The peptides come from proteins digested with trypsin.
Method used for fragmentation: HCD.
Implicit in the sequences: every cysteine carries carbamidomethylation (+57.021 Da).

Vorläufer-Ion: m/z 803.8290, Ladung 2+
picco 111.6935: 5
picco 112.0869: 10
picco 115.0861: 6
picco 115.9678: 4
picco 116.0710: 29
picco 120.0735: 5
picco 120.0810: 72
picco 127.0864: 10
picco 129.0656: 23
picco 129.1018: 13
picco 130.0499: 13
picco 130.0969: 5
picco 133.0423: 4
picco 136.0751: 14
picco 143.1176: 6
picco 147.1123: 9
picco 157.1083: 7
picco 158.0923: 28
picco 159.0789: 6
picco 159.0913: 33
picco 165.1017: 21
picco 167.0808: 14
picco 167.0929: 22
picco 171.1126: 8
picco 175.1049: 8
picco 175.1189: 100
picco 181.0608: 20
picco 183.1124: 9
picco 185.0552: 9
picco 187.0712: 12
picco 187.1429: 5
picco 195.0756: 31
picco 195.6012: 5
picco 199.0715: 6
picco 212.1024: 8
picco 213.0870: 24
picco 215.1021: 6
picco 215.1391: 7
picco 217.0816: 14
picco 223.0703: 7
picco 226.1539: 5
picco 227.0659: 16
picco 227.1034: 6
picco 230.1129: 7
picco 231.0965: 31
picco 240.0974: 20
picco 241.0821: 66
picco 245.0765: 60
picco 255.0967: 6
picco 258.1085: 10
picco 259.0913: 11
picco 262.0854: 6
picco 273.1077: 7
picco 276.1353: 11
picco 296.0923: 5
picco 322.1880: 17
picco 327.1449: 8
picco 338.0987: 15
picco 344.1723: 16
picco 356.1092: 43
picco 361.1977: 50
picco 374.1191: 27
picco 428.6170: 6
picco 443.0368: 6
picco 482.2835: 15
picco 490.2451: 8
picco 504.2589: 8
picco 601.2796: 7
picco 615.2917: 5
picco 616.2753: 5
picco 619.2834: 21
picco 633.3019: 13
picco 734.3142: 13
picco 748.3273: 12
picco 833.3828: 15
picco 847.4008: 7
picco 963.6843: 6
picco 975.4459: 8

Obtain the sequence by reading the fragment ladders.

The precursor is at m/z 803.8290, its charge is 2+, and its neutral mass is 1605.643 Da.

y series (read from the C-terminus; start 19.018, water plus a proton):
y1 175.1189: +156.1011 = R
y2 361.1977: +186.0788 = W
y3 490.2451: +129.0474 = E
y4 619.2834: +129.0383 = E
y5 748.3273: +129.0439 = E
y6 847.4008: +99.0735 = V
y7 975.4459: +128.0451 = Q
Beyond the last y ion, up to the whole peptide (MH+): 631.20 = an open gap

The b ions, taken from the N-terminus, build up from a proton (1.007):
b2 259.0913: +258.0840 = possibly E + E
b3 374.1191: +115.0278 = D

From b 374.1191, y 975.4459 and the neutral mass: 258.09 = possibly E + E

So far the sequence reads {258.0840}D{258.09}QVEEEWR, with masses in place of the unread parts.

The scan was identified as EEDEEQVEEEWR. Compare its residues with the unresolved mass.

- EE: calculated 258.085, observed 258.0840
- EE: calculated 258.085, observed 258.09
The peptide's calculated mass is 1605.643 Da.

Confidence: secure
Annotated peaks: 175.1189 [y1]; 361.1977 [y2]; 490.2451 [y3]; 619.2834 [y4]; 748.3273 [y5]; 847.4008 [y6]; 975.4459 [y7]; 259.0913 [b2]; 374.1191 [b3]; 157.1083 [y1-H2O]; 158.0923 [y1-NH3]; 344.1723 [y2-NH3]; 601.2796 [y4-H2O]; 241.0821 [b2-H2O]; 356.1092 [b3-H2O]; 231.0965 [a2]; 112.0869 [imm. R-NH3]; 159.0913 [imm. W]